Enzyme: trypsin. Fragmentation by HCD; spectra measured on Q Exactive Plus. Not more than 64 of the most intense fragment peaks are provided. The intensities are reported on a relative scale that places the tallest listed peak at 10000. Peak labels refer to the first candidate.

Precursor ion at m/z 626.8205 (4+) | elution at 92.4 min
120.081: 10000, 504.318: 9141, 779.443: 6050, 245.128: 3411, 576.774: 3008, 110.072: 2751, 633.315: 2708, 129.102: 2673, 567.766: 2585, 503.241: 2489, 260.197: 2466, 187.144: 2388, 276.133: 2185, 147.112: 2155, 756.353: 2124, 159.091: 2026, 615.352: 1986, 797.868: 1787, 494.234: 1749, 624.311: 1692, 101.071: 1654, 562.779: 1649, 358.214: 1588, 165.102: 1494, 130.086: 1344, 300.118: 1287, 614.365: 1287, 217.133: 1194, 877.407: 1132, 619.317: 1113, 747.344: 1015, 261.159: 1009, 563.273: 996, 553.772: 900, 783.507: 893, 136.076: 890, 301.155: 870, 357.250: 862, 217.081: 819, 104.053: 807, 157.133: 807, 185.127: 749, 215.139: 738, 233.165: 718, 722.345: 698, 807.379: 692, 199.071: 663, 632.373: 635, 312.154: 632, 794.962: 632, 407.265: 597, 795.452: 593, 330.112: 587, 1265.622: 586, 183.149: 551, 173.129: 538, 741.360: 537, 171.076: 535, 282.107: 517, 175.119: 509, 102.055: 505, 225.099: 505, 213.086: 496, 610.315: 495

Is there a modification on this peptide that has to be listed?
No.

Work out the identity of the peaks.
147.112 is y1 | 260.197 is y2 | 407.265 is y3 | 504.318 is y4 | 632.373 is y5 | 779.443 is y6 | 217.081 is b2 | 877.407 is b8 | 503.241 is b9^2 | 576.774 is b10^2 | 1265.622 is b11 | 633.315 is b11^2 | 756.353 is b13^2 | 129.102 is y1-H2O | 130.086 is y1-NH3 | 615.352 is y5-NH3 | 199.071 is b2-H2O | 300.118 is b3-H2O | 722.345 is b7-H2O | 494.234 is b9-H2O^2 | 567.766 is b10-H2O^2 | 624.311 is b11-H2O^2 | 747.344 is b13-H2O^2 | 797.868 is b14-H2O^2 | 102.055 is a1 | 187.144 is internal-TI-CO | 215.139 is internal-TI | 217.133 is internal-PF-CO | 233.165 is internal-FL-CO | 245.128 is internal-PF | 261.159 is internal-FL | 276.133 is internal-QF | 358.214 is internal-PFL | 101.071 is imm. Q | 104.053 is imm. M | 110.072 is imm. H | 120.081 is imm. F

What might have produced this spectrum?
ESTIHTAHQFLMDTIFQPFLK [99%]

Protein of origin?
Midasin (MDN1, Q9NU22), residues 5259 to 5279.

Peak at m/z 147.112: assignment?
That's y1 at m/z 147.112, in other words the last residue (K), charge 1+.

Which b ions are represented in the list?
b2, b8, b9, b10, b11 and b13.

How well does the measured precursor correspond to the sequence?
Compared with the calculated m/z (626.8215), the error amounts to -1.6 ppm.